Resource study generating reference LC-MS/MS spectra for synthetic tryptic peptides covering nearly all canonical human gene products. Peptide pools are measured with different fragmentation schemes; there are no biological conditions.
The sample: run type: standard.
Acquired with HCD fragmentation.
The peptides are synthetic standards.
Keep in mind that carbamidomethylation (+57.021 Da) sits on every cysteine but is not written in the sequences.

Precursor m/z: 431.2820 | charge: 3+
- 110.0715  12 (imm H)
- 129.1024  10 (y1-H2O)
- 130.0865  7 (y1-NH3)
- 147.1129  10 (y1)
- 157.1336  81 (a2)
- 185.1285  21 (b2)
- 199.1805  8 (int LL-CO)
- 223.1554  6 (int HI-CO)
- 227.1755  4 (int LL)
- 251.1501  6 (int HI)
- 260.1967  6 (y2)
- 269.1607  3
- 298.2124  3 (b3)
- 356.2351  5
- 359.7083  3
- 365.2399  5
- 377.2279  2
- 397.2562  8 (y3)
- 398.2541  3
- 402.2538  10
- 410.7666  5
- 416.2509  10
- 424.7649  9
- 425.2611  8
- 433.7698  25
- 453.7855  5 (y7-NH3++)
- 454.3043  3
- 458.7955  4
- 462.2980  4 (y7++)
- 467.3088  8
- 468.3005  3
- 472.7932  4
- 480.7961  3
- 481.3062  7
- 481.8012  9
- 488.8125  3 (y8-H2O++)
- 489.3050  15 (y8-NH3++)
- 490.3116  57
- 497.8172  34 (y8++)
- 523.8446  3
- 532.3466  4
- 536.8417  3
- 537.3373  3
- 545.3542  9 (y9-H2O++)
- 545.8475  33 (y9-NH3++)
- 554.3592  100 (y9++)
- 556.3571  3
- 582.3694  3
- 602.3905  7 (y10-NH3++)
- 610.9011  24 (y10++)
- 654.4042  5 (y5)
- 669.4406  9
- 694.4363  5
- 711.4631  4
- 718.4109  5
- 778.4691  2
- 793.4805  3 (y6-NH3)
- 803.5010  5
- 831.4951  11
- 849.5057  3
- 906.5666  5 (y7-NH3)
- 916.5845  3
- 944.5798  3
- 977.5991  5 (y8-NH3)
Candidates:
1. ALLALRTRHIK	0.99
Modified residues: none
Elemental formula: C58H106N20O13